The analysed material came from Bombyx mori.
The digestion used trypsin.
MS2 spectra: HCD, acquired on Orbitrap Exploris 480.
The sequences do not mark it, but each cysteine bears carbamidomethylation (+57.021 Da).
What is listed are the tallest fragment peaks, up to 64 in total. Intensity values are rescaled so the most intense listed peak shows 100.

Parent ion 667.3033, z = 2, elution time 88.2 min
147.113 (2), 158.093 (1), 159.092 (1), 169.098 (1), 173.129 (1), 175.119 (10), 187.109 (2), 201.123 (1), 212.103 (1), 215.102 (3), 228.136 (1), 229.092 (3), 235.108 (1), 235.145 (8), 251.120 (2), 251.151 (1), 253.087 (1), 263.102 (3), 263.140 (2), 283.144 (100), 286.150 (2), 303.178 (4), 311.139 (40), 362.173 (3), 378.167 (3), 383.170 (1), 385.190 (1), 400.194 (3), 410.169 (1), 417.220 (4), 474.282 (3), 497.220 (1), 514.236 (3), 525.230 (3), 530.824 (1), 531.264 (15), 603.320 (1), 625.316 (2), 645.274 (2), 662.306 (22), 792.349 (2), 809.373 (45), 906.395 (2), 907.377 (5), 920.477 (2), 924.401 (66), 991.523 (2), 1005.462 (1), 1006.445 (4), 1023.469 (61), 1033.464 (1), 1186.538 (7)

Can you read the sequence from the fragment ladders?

Given a precursor m/z of 667.3033 and a charge of 2+, the neutral mass equals 1332.592 Da.

The y ladder begins at 19.018 (water plus a proton) and is read from the C-terminus:
y1 175.119: +156.101 = R
y2 303.178: +128.059 = Q
y3 417.220: +114.042 = N
y4 531.264: +114.044 = N
y5 662.306: +131.042 = M
y6 809.373: +147.067 = F
y7 924.401: +115.028 = D
y8 1023.469: +99.068 = V
y9 1186.538: +163.069 = Y
From the final y ion to the whole peptide (MH+): 147.06 = F

b series, N-terminal end first, starting from the mass of a proton (1.007):
b2 311.139: +310.132 = a gap that fits F + Y (order open)
b4 525.230: +214.091 = a gap that fits D + V (order open)

So the match is FYVDFMNNQR, and its mass works out to 1332.592 Da.

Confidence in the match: near certain, 99%
Peaks accounted for: [(158.093, "y1-NH3"), (175.119, "y1"), (187.109, "int. VD-CO"), (215.102, "int. VD"), (229.092, "int. NN"), (235.108, "int. DF-CO"), (235.145, "int. YV-CO"), (263.102, "int. DF"), (263.140, "int. YV"), (283.144, "a2"), (286.150, "y2-NH3"), (303.178, "y2"), (311.139, "b2"), (362.173, "int. VDF"), (378.167, "int. YVD"), (400.194, "y3-NH3"), (417.220, "y3"), (514.236, "y4-NH3"), (525.230, "b4"), (531.264, "y4"), (645.274, "y5-NH3"), (662.306, "y5"), (792.349, "y6-NH3"), (809.373, "y6"), (906.395, "y7-H2O"), (907.377, "y7-NH3"), (924.401, "y7"), (1005.462, "y8-H2O"), (1006.445, "y8-NH3"), (1023.469, "y8"), (1186.538, "y9")]